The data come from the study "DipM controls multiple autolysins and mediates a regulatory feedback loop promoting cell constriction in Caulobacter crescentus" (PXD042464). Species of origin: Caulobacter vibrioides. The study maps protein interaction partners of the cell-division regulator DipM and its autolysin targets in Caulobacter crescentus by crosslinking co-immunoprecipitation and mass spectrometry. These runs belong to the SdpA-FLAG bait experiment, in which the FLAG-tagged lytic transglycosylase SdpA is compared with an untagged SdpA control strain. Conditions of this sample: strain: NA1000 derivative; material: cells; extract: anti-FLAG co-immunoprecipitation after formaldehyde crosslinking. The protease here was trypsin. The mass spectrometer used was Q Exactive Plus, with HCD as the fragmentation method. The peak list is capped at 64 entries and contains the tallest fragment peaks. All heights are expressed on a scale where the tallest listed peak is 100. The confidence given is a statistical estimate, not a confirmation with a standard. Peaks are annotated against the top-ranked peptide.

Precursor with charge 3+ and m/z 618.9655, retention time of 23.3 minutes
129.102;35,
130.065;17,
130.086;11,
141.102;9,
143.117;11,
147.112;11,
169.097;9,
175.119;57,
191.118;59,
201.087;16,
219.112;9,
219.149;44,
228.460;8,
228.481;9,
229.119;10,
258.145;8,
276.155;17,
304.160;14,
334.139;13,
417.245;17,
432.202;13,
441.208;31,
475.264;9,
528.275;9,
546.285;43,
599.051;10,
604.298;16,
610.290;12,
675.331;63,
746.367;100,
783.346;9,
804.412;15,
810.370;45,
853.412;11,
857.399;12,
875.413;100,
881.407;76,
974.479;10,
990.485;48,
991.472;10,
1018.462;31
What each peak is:
175.119	y1
304.160	y2
417.245	y3
546.285	y4
675.331	y5
746.367	y6
875.413	y7
974.479	y8
258.145	b3
610.290	b7
810.370	b9
881.407	b10
441.208	b10 2+
528.275	y4-H2O
857.399	y7-H2O
432.202	b10-H2O 2+
853.412	a10
201.087	internal AE
229.119	internal VE
Proposed peptides:
  VTGHSGAAEAVEAEELER | very high
Monoisotopic mass: 1853.8755 Da | Error: -0.5 ppm | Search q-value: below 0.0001 | Taxon: Caulobacter vibrioides | Precursor neutral mass: 1853.875 Da | Order taken from the database: V1-G3, H4-A7, A8-E9